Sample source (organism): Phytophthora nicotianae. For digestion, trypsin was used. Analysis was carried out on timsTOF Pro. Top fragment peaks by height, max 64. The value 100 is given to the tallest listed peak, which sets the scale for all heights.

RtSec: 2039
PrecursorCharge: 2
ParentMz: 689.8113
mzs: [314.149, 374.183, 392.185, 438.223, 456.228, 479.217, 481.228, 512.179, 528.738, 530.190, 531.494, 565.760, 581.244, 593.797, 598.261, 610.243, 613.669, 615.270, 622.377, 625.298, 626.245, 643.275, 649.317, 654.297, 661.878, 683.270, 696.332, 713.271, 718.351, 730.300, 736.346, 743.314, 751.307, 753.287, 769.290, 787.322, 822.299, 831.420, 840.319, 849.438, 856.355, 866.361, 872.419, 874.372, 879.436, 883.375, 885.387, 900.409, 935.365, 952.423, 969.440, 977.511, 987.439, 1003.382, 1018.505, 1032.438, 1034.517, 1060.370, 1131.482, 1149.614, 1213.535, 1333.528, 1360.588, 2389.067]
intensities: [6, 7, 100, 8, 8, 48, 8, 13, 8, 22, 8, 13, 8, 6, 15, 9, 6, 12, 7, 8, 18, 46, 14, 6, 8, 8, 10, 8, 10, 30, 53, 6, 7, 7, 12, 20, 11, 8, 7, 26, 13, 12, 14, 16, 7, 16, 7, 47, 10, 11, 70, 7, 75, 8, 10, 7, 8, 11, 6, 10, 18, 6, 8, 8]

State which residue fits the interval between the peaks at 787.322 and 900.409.
The two peaks differ by 113.087; this matches leucine or isoleucine (L/I), residue mass 113.084.

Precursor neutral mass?
Computed: 1377.608 Da. Method: (m/z − 1.00728) × 2.

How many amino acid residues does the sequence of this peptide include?
Number of residues: 13.

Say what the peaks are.
392.185 is y(3) +PEF; 479.217 is y(4) +S; 649.317 is y(6) +GL; 736.346 is y(7) +S; 849.438 is y(8) +L; 977.511 is y(9) +Q; 1034.517 is y(10) +G; 530.190 is b(5); 643.275 is b(6) +L; 730.300 is b(7) +S; 787.322 is b(8) +G; 900.409 is b(9) +L; 987.439 is b(10) +S; 1213.535 is b(12) +PE; 718.351 is y(7)-H2O; 831.420 is y(8)-H2O; 512.179 is b(5)-H2O; 626.245 is b(6)-NH3; 713.271 is b(7)-NH3; 883.375 is b(9)-NH3; 969.440 is b(10)-H2O; 872.419 is a(9)

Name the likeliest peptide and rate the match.
NDDGQLSGLSPEF (high, 99%)

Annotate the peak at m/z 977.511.
Ion: y(9). m/z: 977.511. Corresponds to the last 9 residues (QLSGLSPEF), charge 1+.

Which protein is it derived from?
MARVEL domain-containing protein (L915_10788, W2GPH2), residues 111 to 123 (other genes whose proteins hold it: 4).